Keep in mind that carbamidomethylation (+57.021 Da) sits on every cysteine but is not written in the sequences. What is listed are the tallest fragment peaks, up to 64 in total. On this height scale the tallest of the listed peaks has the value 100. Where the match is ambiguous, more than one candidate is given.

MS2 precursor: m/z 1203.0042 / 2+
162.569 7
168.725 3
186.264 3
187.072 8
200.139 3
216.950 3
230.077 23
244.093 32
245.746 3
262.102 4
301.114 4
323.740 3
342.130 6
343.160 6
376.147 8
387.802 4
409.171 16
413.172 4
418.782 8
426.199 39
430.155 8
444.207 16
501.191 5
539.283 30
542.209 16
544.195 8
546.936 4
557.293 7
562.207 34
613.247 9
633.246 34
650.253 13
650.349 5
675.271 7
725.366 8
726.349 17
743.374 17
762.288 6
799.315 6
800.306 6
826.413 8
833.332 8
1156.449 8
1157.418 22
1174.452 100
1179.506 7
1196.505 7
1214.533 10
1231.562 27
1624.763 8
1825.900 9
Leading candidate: DNLTLWTSDNAPDEAEAGEGGEN
Certainty: confident, 99%
PTMs: none | Molecular formula: C98H145N27O44 | Error: -0.0 ppm | Intensity explained: 79% | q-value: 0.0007 | Source protein: 14-3-3 protein zeta/delta (ywhaqb, A0A6P6LLK3) | Order taken from the database: D1-N2, T7-A11, P12-E14, G18-E19, E22-N23
Peak labels: 187.072 int GE | 230.077 b2 | 244.093 y2-H2O | 262.102 y2 | 301.114 y3-H2O | 342.130 int PDE | 343.160 b3 | 376.147 y4 | 426.199 b4-H2O | 444.207 b4 | 539.283 b5-H2O | 542.209 int PDEAE | 544.195 y6-H2O | 557.293 b5 | 562.207 y6 | 613.247 int PDEAEA | 633.246 y7 | 725.366 b6-H2O | 726.349 b6-NH3 | 743.374 b6 | 762.288 y8 | 826.413 b7-H2O | 833.332 y9 | 1156.449 y12-H2O | 1157.418 y12-NH3 | 1174.452 y12 | 1214.533 b11-NH3 | 1231.562 b11

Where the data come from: The analysed material came from Carassius carassius. Digestion enzyme: trypsin. Acquisition instrument: Q Exactive.